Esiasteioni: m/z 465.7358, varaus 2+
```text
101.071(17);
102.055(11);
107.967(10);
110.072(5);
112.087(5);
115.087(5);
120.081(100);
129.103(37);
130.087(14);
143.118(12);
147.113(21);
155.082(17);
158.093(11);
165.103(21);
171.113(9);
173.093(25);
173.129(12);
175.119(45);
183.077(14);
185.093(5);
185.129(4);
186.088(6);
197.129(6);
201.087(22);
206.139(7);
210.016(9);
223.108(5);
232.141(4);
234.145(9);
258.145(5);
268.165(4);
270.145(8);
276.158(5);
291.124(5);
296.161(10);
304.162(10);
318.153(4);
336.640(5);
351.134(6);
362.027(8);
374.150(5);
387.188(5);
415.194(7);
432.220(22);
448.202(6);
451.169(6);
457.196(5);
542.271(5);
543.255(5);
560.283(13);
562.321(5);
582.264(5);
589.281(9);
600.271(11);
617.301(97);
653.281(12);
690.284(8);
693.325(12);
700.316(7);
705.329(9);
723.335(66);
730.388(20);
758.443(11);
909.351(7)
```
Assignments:
- Q immonium, 101.07
- a1, 102.06
- R-NH3 immonium, 112.09
- y1-NH3, 158.09
- a2, 173.09
- y1, 175.12
- b2-H2O, 183.08
- b2, 201.09
- b3-H2O, 296.16
- y2, 304.16
- y3-NH3, 415.19
- y3, 432.22
- y4-H2O, 542.27
- y4-NH3, 543.26
- y4, 560.28
- y5-NH3, 600.27
- y5, 617.30
- y6, 730.39
Proposed peptide: EALGQQER (99%)
Mods: none
Chemical formula: C37H63N13O15
Precursor error: +0.4 ppm
Cleavages seen: 6 of 7
Measured neutral mass: 929.457 Da
Order not fixed by the main ion series: E1-A2

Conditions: The sample was taken from Homo sapiens. Conditions of this sample: strain: HCT116 RAD21-mAID-mClover OsTIR1; material: chromatin-bound protein immunoprecipitate. The enzyme used for digestion was trypsin. The measurements were made on Q Exactive. Where isotope peaks gave a fragment's charge, it was converted to its singly charged m/z.